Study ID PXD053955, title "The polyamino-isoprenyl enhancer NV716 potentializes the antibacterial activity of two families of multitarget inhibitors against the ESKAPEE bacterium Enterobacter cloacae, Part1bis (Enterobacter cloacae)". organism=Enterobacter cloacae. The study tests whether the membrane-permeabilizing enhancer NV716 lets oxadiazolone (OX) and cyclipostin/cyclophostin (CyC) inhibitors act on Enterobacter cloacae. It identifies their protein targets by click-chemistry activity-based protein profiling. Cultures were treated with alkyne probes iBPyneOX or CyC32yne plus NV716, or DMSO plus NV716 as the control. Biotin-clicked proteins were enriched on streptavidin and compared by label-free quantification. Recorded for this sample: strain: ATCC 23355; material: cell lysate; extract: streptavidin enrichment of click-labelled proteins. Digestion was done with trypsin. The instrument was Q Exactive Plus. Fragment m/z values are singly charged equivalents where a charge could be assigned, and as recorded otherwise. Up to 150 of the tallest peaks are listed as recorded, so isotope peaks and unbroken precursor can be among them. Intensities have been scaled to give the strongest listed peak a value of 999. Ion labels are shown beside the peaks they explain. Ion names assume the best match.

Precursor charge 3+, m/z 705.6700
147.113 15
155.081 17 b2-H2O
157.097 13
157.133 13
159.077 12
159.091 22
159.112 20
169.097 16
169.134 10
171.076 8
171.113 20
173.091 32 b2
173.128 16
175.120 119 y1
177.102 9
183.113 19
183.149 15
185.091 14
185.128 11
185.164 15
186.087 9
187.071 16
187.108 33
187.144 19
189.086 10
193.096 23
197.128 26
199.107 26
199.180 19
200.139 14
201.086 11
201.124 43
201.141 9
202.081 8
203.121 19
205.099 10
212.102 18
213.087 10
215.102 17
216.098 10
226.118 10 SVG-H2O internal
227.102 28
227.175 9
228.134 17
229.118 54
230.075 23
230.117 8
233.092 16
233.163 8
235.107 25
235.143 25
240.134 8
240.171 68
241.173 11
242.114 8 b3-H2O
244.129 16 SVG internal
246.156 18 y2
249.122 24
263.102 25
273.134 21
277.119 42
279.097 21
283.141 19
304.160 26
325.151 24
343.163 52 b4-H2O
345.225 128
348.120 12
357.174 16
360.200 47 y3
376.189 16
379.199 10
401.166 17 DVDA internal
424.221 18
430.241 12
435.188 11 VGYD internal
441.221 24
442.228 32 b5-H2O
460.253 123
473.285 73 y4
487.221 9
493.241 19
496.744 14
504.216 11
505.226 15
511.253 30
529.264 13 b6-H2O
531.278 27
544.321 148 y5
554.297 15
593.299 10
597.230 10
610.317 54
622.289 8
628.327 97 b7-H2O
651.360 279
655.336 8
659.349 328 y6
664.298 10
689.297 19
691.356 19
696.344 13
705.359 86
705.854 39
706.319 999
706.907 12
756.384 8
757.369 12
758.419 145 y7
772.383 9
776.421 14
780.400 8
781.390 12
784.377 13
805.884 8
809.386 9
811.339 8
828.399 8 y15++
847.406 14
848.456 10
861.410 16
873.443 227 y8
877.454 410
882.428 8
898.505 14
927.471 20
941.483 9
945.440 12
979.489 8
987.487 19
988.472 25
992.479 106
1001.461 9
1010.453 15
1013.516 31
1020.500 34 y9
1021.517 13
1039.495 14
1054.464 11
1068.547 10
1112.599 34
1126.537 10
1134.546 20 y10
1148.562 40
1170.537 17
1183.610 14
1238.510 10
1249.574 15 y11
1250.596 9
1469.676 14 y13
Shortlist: {"ATSTVSVGYDNFDVDALNAR": 0.99}
Elemental formula: C90H139N25O34; Theoretical neutral mass: 2113.9916 Da; Precursor error: -1.6 ppm; Intensity explained: 26%; Cleavages seen: 14 of 19